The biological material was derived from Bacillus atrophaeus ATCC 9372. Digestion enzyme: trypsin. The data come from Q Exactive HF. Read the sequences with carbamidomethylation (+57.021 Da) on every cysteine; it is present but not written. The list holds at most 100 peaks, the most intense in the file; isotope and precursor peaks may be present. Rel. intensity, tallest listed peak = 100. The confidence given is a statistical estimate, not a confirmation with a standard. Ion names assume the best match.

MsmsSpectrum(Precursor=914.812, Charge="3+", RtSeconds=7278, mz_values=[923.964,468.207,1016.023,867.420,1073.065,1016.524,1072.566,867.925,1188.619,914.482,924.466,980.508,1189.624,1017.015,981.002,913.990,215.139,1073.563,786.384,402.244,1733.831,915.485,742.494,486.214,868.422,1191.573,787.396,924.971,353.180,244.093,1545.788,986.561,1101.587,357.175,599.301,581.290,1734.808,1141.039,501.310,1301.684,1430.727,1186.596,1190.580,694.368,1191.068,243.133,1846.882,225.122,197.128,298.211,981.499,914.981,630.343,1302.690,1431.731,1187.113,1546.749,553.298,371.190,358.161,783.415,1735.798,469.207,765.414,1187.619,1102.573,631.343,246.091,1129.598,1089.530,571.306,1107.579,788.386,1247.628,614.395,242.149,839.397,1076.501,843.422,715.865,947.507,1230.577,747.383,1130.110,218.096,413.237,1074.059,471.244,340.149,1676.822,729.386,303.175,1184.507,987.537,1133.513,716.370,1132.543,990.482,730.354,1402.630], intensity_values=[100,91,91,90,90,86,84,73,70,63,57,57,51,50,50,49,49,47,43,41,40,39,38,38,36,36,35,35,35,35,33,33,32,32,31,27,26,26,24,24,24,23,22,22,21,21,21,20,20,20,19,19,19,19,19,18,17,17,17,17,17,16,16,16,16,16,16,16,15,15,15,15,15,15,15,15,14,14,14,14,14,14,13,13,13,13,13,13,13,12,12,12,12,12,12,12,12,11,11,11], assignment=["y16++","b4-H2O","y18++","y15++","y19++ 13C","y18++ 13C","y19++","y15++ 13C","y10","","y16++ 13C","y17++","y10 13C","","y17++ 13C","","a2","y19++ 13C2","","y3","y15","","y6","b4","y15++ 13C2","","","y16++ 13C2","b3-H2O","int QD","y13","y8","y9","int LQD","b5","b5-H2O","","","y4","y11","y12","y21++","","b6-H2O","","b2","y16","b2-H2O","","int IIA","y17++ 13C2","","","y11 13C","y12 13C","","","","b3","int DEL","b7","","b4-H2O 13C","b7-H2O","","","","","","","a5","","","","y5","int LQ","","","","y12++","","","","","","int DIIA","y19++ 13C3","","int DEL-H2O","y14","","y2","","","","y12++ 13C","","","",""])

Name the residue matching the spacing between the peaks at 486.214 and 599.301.
Here the gap is 113.087, a match for leucine or isoleucine (L/I) with its residue mass of 113.084.

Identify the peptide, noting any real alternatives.
ELQDIIAILGMDELSDEDKLVVQR
Estimated probability: 0.99